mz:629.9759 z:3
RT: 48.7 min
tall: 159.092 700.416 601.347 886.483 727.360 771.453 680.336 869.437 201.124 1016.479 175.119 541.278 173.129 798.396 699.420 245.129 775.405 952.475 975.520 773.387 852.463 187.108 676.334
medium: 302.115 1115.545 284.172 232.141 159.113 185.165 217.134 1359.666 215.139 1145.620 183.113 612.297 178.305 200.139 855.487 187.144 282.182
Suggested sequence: ISVNDPFVM[+15.9949]AAWGEAHK - 0.99
PTMs: oxidation on M9
Theoretical neutral mass: 1886.8985 Da
Explained intensity: 53%
Bonds covered: 9 of 16
Specificity: one end was not made by the enzyme
Order not fixed by the main ion series: I1-S2, V3-D5, P6-F7, G13-A15, H16-K17
Interpreted peaks: 284.172 -> y2; 541.278 -> y5; 727.360 -> y6; 798.396 -> y7; 869.437 -> y8; 1016.479 -> y9; 1115.545 -> y10; 1359.666 -> y12; 680.336 -> y12²⁺; 201.124 -> b2; 773.387 -> b7; 952.475 -> y9-CH4SO; 183.113 -> b2-H2O; 282.182 -> b3-H2O; 173.129 -> a2; 159.113 -> SV-CO internal; 187.108 -> SV internal; 217.134 -> PF-CO internal; 245.129 -> PF internal; 159.092 -> W immonium

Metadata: Digestion enzyme: trypsin. Instrument for these spectra: Orbitrap Fusion Lumos.